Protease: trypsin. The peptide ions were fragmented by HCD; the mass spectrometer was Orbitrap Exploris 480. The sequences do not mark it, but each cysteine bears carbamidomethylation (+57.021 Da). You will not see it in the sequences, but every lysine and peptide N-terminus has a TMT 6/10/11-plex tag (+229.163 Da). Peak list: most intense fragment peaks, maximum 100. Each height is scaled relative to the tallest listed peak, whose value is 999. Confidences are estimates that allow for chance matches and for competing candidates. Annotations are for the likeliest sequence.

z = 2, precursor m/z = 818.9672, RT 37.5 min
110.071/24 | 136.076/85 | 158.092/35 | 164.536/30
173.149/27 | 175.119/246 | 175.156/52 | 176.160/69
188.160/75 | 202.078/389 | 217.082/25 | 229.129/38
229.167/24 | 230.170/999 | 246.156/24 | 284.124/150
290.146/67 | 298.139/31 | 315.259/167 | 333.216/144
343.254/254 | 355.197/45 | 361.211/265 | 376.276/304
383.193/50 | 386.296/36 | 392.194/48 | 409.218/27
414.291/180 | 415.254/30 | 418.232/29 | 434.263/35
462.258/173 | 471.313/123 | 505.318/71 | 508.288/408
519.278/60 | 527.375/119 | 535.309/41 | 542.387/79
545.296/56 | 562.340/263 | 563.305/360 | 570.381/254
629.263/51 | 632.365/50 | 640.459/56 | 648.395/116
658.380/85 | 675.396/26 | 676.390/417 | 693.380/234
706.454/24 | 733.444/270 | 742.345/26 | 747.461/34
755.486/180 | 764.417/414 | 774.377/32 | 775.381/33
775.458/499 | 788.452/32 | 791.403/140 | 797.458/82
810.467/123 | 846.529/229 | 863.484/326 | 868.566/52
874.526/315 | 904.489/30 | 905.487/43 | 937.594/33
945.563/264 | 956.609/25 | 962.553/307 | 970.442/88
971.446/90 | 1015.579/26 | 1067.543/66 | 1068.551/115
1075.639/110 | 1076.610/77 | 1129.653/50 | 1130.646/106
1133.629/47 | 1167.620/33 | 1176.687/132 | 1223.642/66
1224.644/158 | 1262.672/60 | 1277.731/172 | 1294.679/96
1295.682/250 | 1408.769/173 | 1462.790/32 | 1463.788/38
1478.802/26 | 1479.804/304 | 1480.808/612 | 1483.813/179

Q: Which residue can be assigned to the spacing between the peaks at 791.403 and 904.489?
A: Here the gap is 113.086, a match for leucine or isoleucine (L/I) with its residue mass of 113.084.

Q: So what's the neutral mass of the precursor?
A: By the relation M = (m/z − 1.00728) × 2, M is 1635.920 Da.

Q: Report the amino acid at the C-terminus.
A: R (arginine).

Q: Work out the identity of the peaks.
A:
| m/z | ion |
|---|---|
| 175.119 | y1 |
| 246.156 | y2 |
| 409.218 | y3 |
| 508.288 | y4 |
| 791.403 | y7 |
| 904.489 | y8 |
| 1067.543 | y9 |
| 1223.642 | y11 |
| 1294.679 | y12 |
| 343.254 | b1 |
| 414.291 | b2 |
| 471.313 | b3 |
| 570.381 | b4 |
| 733.444 | b5 |
| 846.529 | b6 |
| 1129.653 | b9 |
| 158.092 | y1-NH3 |
| 229.129 | y2-NH3 |
| 392.194 | y3-NH3 |
| 774.377 | y7-NH3 |
| 315.259 | a1 |
| 386.296 | a2 |
| 542.387 | a4 |
| 284.124 | int(PAD) |
| 383.193 | int(PADV) |
| 136.076 | immonium Y |
| 230.170 | whole tag |

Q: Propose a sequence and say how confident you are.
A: {"LAGVYIPADVYAR": "99%"}

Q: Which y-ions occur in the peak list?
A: y1, y2, y3, y4, y7, y8, y9, y11 and y12.

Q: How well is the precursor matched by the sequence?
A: The theoretical m/z is 818.9666, which gives an error of +0.7 ppm.

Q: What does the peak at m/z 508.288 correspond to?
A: The signal at m/z 508.288 corresponds to y4, namely the last 4 residues (VYAR), charge 1+.

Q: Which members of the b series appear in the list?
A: b1, b2, b3, b4, b5, b6 and b9.